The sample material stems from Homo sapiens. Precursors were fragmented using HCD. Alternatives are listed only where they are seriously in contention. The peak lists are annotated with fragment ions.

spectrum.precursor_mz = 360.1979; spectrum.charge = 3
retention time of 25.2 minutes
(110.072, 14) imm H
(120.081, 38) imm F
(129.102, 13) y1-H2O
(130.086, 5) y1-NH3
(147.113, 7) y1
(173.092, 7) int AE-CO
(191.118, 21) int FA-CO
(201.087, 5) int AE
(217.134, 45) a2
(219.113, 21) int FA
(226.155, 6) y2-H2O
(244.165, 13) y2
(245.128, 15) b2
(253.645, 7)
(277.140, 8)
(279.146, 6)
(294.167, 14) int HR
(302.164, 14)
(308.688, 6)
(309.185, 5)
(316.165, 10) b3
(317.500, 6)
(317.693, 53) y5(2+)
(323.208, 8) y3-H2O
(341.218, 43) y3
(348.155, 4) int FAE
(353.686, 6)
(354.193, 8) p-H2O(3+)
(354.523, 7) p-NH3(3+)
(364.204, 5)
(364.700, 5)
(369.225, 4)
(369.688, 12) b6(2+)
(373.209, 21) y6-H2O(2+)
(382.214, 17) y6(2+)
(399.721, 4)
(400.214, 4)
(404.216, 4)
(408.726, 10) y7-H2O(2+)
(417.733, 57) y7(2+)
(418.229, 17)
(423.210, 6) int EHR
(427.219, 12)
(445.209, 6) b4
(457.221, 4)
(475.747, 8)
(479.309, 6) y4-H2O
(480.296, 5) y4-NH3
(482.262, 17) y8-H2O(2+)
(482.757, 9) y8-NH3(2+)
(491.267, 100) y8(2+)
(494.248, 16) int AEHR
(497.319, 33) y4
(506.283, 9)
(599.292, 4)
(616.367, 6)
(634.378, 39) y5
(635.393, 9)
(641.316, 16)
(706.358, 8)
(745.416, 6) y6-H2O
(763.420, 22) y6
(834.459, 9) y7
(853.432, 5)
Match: PFAEHRPPK
Confidence in the match: 99%
Modifications: none; Monoisotopic mass: 1077.5720 Da; Error: -0.1 ppm; Intensity explained: 80%; Source protein: Splicing factor 3B subunit 1 (SF3B1, O75533); Residues: 103-111; Taxon: Homo sapiens; Precursor neutral mass: 1077.572 Da; Order not fixed by the main ion series: none